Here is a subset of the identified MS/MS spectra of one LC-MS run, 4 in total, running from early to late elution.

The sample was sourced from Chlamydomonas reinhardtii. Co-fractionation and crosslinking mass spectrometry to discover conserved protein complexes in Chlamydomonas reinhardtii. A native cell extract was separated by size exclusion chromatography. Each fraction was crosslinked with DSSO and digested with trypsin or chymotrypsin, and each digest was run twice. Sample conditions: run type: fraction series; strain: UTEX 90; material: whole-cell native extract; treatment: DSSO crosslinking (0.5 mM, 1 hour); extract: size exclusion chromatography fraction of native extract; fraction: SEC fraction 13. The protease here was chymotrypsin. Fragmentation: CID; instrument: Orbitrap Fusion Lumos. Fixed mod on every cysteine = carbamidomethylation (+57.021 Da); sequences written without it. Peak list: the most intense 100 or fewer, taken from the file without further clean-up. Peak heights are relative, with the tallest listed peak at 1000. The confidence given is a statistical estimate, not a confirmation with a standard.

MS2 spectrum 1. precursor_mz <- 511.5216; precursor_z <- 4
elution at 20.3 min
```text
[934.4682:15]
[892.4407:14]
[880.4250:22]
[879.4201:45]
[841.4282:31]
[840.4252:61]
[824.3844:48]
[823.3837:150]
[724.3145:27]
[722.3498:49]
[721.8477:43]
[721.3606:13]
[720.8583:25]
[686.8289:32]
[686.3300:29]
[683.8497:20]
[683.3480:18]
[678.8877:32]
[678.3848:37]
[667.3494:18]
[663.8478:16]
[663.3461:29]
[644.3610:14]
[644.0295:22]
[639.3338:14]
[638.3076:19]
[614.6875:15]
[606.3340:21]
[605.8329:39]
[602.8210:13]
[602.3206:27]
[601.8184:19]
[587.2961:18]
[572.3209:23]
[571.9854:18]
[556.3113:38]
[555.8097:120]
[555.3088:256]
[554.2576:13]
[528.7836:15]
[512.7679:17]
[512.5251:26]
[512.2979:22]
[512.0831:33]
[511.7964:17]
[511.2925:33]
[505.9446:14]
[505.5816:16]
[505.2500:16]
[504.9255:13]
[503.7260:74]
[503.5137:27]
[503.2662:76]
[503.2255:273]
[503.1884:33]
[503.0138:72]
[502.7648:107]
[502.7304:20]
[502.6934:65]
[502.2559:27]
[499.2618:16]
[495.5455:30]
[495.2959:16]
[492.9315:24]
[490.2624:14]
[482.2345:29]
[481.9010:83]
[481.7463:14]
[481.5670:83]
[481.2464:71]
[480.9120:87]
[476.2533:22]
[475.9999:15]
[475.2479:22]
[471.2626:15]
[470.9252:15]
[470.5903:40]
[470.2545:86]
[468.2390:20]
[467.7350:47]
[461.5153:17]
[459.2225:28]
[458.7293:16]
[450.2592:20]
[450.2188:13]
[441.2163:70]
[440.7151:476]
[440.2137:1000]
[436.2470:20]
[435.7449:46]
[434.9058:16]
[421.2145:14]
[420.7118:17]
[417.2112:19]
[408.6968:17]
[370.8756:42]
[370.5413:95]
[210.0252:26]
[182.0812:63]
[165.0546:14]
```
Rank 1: KKAFQDDTPAAPPPKREF
Confidence: 0.90
Alternatives: none in contention
Peak annotations: 370.5413 (y10+++), 370.8756 (y10+++ 13C), 408.6968 (b7-NH3++), 417.2112 (b7++), 435.7449 (y7++), 436.2470 (y7++ 13C), 458.7293 (b8-H2O++), 459.2225 (b8-NH3++), 467.7350 (b8++), 468.2390 (b8++ 13C), 480.9120 (y13+++), 481.2464 (y13+++ 13C), 555.3088 (y10++), 555.8097 (y10++ 13C), 556.3113 (y10++ 13C2), 587.2961 (b11++), 605.8329 (y11++), 606.3340 (y11++ 13C), 663.3461 (y12++), 663.8478 (y12++ 13C), 720.8583 (y13++), 721.3606 (y13++ 13C), 934.4682 (b8)

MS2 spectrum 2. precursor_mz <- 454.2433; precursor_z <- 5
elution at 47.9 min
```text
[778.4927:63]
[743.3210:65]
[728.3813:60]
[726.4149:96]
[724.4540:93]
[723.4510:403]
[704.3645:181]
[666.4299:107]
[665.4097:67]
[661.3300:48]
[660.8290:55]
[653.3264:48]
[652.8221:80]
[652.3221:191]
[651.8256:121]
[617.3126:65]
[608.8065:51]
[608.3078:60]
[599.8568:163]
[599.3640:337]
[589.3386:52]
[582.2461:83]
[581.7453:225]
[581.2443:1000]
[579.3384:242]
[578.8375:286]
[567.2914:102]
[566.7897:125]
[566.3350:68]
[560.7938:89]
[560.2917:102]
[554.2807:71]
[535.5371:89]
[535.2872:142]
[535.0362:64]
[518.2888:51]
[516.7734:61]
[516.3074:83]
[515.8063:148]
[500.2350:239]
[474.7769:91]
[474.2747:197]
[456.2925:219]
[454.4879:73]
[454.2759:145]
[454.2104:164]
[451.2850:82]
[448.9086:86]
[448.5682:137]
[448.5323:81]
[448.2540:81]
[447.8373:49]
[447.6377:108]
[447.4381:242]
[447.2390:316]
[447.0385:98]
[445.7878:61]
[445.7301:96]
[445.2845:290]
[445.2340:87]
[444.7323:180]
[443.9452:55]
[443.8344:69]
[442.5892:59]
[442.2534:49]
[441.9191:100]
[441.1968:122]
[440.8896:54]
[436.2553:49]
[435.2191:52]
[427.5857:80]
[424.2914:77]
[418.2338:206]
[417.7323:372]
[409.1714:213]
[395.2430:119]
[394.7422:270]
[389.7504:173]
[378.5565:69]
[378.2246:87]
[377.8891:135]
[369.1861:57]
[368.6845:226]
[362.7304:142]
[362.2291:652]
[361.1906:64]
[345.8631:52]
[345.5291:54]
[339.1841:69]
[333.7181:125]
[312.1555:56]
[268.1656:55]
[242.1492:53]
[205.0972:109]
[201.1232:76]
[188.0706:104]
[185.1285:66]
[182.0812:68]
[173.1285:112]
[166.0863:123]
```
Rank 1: HARQDLIISNSEDKSIRVW
Confidence: 0.90
Alternatives: none in contention
Peak annotations: 205.0972 (y1), 345.5291 (b9+++), 345.8631 (b9+++ 13C), 361.1906 (b6++), 394.7422 (y6++), 395.2430 (y6++ 13C), 417.7323 (b7++), 418.2338 (b7++ 13C), 440.8896 (y11+++), 442.2534 (y3-H2O), 474.2747 (b8++), 474.7769 (b8++ 13C), 516.7734 (y8++), 560.2917 (y9++), 560.7938 (y9++ 13C), 608.3078 (y10-H2O++), 608.8065 (y10-H2O++ 13C), 617.3126 (y10++), 651.8256 (y11-H2O++), 652.3221 (y11-NH3++), 652.8221 (y11-NH3++ 13C), 653.3264 (y11-NH3++ 13C2), 660.8290 (y11++), 661.3300 (y11++ 13C)

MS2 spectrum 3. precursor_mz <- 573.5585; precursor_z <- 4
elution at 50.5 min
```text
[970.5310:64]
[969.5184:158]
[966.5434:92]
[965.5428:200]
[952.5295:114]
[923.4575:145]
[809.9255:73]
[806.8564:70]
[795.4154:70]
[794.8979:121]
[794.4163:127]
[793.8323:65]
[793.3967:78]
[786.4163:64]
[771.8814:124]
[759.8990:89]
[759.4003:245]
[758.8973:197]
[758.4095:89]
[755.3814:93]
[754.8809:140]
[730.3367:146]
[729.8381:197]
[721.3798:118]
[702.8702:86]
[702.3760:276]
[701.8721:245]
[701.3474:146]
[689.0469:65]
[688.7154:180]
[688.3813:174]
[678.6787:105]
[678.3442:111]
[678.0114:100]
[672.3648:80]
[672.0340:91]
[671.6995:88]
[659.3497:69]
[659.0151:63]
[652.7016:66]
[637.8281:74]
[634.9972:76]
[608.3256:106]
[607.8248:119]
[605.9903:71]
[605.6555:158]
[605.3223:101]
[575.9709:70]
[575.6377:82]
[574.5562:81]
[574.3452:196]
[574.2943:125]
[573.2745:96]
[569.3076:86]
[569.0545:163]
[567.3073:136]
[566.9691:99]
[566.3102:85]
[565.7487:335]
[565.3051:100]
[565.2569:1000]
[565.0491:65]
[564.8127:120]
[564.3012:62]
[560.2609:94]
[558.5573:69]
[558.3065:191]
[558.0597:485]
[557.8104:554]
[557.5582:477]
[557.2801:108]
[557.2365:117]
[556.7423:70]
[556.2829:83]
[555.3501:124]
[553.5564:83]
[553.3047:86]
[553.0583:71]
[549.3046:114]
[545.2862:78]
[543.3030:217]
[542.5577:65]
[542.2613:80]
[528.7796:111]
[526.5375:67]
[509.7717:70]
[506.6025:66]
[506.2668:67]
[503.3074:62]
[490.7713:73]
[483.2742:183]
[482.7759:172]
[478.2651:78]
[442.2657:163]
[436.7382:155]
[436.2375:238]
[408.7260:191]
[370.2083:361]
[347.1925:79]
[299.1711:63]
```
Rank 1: TKM[+15.9949]RVDTGILGVDPATAAAKPY
Confidence: 0.90
Alternatives: none in contention
Peak annotations: 436.2375 (y9-H2O++), 436.7382 (y9-H2O++ 13C), 478.2651 (y4), 509.7717 (b9++), 549.3046 (y5), 557.5582 (p-CH4SO++++), 557.8104 (p-CH4SO++++ 13C), 558.0597 (p-CH4SO++++ 13C2), 558.3065 (p-CH4SO++++ 13C3), 569.0545 (p-H2O++++), 569.3076 (p-NH3++++), 605.3223 (b18+++), 605.6555 (b18+++ 13C), 605.9903 (b18+++ 13C2), 671.6995 (b20+++), 672.0340 (b20+++ 13C), 672.3648 (b20+++ 13C2), 701.8721 (b13++), 702.3760 (b13++ 13C), 721.3798 (y7)

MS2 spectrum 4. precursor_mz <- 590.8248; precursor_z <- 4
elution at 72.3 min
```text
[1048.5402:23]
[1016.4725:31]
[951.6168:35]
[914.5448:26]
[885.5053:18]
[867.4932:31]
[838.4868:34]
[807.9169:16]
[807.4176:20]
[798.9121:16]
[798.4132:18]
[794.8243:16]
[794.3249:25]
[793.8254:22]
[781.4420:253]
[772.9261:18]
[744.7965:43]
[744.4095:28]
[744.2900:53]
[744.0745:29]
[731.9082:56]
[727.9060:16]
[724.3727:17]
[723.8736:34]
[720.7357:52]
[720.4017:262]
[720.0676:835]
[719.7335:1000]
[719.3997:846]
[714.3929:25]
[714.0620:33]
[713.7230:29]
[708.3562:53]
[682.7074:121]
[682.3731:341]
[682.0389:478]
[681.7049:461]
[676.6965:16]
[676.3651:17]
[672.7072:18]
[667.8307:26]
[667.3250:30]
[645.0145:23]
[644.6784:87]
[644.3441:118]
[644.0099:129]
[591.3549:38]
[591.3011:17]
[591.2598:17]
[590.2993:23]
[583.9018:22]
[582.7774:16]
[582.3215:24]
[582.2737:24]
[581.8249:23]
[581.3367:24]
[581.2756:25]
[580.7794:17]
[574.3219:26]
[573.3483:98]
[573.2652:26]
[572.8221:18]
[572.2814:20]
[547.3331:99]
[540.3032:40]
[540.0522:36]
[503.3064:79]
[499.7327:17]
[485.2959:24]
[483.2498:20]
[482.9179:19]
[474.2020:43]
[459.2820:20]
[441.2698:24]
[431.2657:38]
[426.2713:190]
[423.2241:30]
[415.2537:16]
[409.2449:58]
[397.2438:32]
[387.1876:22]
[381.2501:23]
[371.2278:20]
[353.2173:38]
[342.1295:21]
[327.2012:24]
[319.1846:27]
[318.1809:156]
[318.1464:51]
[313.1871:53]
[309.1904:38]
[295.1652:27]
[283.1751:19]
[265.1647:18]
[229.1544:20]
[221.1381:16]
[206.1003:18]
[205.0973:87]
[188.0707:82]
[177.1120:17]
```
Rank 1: NQKNSDKIFNSGINKQLILW
Confidence: 0.90
Alternatives: none in contention
Peak annotations: 205.0973 (y1), 206.1003 (y1 13C), 318.1809 (y2), 319.1846 (y2 13C), 431.2657 (y3), 482.9179 (b13+++), 483.2498 (b13+++ 13C), 572.2814 (b5), 644.0099 (b17+++), 644.3441 (b17+++ 13C), 644.6784 (b17+++ 13C2), 645.0145 (b17+++ 13C3), 667.3250 (b12++), 667.8307 (b12++ 13C), 681.7049 (b18+++), 682.0389 (b18+++ 13C), 682.3731 (b18+++ 13C2), 682.7074 (b18+++ 13C3), 719.3997 (b19+++), 719.7335 (b19+++ 13C), 720.0676 (b19+++ 13C2), 720.4017 (b19+++ 13C3), 723.8736 (b13++), 724.3727 (b13++ 13C), 914.5448 (y7)